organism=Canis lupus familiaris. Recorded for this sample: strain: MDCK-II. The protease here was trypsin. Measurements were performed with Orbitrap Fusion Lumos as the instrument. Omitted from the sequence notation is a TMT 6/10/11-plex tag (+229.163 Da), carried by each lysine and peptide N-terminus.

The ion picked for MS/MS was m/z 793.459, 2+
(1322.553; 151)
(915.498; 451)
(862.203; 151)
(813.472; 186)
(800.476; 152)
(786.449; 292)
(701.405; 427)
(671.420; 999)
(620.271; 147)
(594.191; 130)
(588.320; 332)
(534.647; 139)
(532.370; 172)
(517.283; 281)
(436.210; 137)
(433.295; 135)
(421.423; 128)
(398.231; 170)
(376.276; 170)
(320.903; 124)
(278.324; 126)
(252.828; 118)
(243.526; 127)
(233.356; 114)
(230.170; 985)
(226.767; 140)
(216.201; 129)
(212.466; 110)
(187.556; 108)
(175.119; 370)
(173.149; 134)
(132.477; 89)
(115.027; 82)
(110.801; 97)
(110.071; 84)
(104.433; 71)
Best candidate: TGEAIVDAALGALR
Confidence in the match: 90%
Could also be: nothing close
Molecular formula: C66[13C]4H121N18[15N]O22
Calculated mass: 1584.9038 Da
Intensity explained: 55%
Bond coverage: 6 of 13
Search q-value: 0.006
Observed mass: 1584.903 Da
Order taken from the database: T1-E3, A8-L13
Peaks accounted for: 175.119 (y1+ +R), 671.420 (y7+), 786.449 (y8+ +D), 517.283 (b3+ +TGE), 588.320 (b4+ +A), 701.405 (b5+ +I), 800.476 (b6+ +V), 915.498 (b7+ +D), 230.170 (intact tag)